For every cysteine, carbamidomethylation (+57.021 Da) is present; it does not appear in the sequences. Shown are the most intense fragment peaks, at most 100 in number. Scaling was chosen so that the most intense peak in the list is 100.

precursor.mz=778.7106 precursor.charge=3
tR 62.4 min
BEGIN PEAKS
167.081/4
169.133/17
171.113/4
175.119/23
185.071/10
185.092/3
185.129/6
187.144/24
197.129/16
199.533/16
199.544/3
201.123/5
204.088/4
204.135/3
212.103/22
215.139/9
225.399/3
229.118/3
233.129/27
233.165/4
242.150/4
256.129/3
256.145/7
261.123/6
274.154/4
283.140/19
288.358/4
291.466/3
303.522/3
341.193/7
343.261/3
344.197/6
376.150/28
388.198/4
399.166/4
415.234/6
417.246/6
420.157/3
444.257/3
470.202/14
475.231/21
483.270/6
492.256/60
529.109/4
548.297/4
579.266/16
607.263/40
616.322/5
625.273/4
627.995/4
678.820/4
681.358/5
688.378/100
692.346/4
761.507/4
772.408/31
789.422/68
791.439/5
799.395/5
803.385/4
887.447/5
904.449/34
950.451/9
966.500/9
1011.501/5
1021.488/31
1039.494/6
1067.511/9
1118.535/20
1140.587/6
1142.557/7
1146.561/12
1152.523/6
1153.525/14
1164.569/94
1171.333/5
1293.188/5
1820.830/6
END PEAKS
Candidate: W(+15.99)VDAHPVFAMPYDTPVPGYR 0.85; alternatively none of these 0.15
Formula: C110H152N26O29S
Calculated monoisotopic mass: 2333.0939 Da
Precursor mass error: +6.9 ppm
Intensity explained: 67%
Taxon: Schistosoma mansoni
Precursor neutral mass: 2333.110 Da
Order not fixed by the main ion series: W1-H5, P6-A9, P15-V16, P17-Y19
Fragment matches:
PV-CO internal	169.133
y1	175.119
PV internal	197.129
PY-CO internal	233.129
PY internal	261.123
a2	274.154
PVF internal	344.197
PYD internal	376.150
b3-H2O	399.166
PVFA internal	415.234
b4-H2O	470.202
y4-NH3	475.231
y4	492.256
b5-H2O	607.263
b5	625.273
y6	688.378
y7-NH3	772.408
y7	789.422
b7-H2O	803.385
y8	904.449
b8-H2O	950.451
a9	1011.501
b9-H2O	1021.488
b9	1039.494
y9	1067.511
y10-H2O	1146.561
b10-H2O	1152.523
y10	1164.569
Probable co-eluting peptide: PNAIGIDLGTTYSCVGVFQHGK, charge 3, m/z 778.72; its peaks: y2 204.135, b2 212.103, b3 283.140, y3 341.193, y5 616.322, b7 681.358, y10 1118.535

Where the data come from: Taxon: Schistosoma mansoni. Experimental condition: material: esophageal fragment; time: adult, 45 days after mouse infection. The protease used was trypsin.